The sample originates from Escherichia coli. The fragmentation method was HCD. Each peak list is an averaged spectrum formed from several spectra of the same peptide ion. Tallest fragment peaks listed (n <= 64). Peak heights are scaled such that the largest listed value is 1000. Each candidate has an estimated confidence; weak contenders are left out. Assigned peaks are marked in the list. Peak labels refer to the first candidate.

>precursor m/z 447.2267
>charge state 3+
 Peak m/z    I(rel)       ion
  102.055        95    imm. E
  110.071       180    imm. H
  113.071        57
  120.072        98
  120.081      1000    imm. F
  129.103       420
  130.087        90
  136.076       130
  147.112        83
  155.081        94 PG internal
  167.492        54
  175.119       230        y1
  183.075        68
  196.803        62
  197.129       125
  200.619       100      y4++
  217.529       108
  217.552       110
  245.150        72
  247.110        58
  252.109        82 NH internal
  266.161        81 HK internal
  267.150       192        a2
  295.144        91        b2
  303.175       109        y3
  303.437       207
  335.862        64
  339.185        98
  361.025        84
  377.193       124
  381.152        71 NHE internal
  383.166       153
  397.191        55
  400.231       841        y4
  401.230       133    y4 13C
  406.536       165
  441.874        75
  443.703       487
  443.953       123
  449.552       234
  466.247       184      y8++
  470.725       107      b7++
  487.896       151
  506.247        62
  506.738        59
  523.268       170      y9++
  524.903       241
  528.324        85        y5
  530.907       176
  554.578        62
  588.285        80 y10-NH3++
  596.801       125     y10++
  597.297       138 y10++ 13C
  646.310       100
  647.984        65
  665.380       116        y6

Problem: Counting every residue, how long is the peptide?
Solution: Number of residues: 11.

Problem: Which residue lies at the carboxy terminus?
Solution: Arginine [R].

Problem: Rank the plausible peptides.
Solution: FFNHEHKPGAR
Est. probability: 99%

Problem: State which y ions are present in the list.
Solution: y1, y3, y4, y5, y6, y8, y9 and y10.

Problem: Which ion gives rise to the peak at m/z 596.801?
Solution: m/z: 596.801 | Ion: y10++ | Description: the last 10 residues (FNHEHKPGAR), charge 2+